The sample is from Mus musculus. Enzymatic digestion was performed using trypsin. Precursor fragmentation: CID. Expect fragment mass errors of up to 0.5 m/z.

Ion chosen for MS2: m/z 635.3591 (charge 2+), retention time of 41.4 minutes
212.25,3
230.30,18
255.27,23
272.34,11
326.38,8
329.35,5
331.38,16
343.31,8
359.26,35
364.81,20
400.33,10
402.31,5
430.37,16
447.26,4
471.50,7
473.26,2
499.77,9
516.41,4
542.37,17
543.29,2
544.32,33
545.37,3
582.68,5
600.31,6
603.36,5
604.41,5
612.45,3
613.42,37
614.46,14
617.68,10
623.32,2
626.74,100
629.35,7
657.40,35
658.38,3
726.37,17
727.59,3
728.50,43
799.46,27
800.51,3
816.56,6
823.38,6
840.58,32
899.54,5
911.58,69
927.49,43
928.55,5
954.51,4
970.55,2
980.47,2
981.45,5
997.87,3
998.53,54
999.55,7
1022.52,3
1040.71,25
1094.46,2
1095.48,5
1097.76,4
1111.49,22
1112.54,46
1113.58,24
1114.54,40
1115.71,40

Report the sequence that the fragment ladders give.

The precursor at m/z 635.3591 with charge 2+ has a neutral mass of 1268.704 Da.

Take water plus a proton (19.018) as the start and read the y series from the C-terminus:
y2 272.34: +253.32 = possibly P + R
y3 343.31: +70.97 = A
y5 542.37: +199.06 = possibly A + Q
y6 613.42: +71.05 = A
y7 726.37: +112.95 = L/I
y8 840.58: +114.21 = N
y9 911.58: +71.00 = A
MH+ exceeds the last y ion by 358.13, corresponding to E with the terminal +229.16

Reading the b ions from the N-terminus, with a proton (1.007) as the start:
b1 359.26: +358.25 = E with the terminal +229.16
b2 430.37: +71.11 = A
b3 544.32: +113.95 = N
b4 657.40: +113.08 = L/I
b5 728.50: +71.10 = A
b6 799.46: +70.96 = A
b7 927.49: +128.03 = Q
b8 998.53: +71.04 = A
Mass difference, last b ion to MH+ minus H2O: 253.17 = possibly P + R

Partial sequence: (+229.16)-EANLAAQA[253.32 Da]. I and L are not distinguished.

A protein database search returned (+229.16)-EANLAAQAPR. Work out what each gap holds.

253.32 Da is PR, whose residues add up to 253.154.
Total: 1268.704 Da calculated, 1268.704 Da from the precursor.

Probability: 99%
Ion assignments:
255.27  y2-NH3
272.34  y2
331.38  a1
343.31  y3
359.26  b1
402.31  a2
430.37  b2
516.41  a3
542.37  y5
543.29  y5 isotope
544.32  b3
545.37  b3 isotope
613.42  y6
614.46  y6 isotope
626.74  precursor-H2O(2+)
629.35  a4
657.40  b4
658.38  b4 isotope
726.37  y7
728.50  b5
799.46  b6
800.51  b6 isotope
840.58  y8
899.54  a7
911.58  y9
927.49  b7
928.55  b7 isotope
970.55  a8
998.53  b8
999.55  b8 isotope